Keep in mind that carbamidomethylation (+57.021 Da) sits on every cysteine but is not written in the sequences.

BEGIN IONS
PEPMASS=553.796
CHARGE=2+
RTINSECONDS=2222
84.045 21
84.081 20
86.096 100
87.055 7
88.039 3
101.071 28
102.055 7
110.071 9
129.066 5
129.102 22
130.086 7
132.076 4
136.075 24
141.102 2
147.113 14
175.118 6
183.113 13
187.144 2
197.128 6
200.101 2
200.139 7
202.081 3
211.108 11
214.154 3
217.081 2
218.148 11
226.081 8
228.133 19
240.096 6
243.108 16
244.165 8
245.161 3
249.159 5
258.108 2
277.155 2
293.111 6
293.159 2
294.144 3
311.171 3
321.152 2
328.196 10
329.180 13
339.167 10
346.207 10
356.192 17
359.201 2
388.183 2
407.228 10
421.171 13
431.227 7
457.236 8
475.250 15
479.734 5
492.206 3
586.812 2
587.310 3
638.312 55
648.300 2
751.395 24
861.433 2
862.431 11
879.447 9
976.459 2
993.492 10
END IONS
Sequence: INQIYEQAK (confidence 0.99)
Modifications: none; Elemental formula: C49H79N13O16; Calculated mass: 1105.5768 Da; Share of listed intensity explained: 83%; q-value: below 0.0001; Organism: Mytilus edulis; Measured neutral mass: 1105.577 Da; Stretches of unproven order: none
Assignments: imm L/I 86.096 | y5 638.312 | imm Q 101.071 | y6 751.395 | imm Y 136.075 | y1-H2O 129.102 | imm E-H2O 84.045 | imm K-NH3 84.081 | b2 228.133 | b3 356.192 | internal NQ 243.108 | y4 475.250 | y1 147.113 | internal YEQ 421.171 | y3-NH3 329.180 | y2 218.148 | y7-NH3 862.431 | b2-NH3 211.108 | b3-NH3 339.167 | y3 346.207 | a3 328.196 | y8 993.492 | y7 879.447 | y4-H2O 457.236 | a2 200.139 | y1-NH3 130.086 | imm N 87.055 | y7-H2O 2+ 431.227 | imm E 102.055 | internal YE 293.111 | internal EQ-H2O 240.096 | internal IY-CO 249.159 | internal YEQA 492.206 | y7-H2O 861.433 | internal IY 277.155 | internal EQ 258.108 | y8-NH3 976.459 | internal QA 200.101

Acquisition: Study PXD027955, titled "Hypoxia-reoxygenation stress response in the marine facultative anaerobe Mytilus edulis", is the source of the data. The sample is from Mytilus edulis. Conditions of this sample: material: digestive gland mitochondria; extract: phosphoprotein enrichment; treatment: normoxic control. Digestion was done with trypsin. MS used: Q Exactive.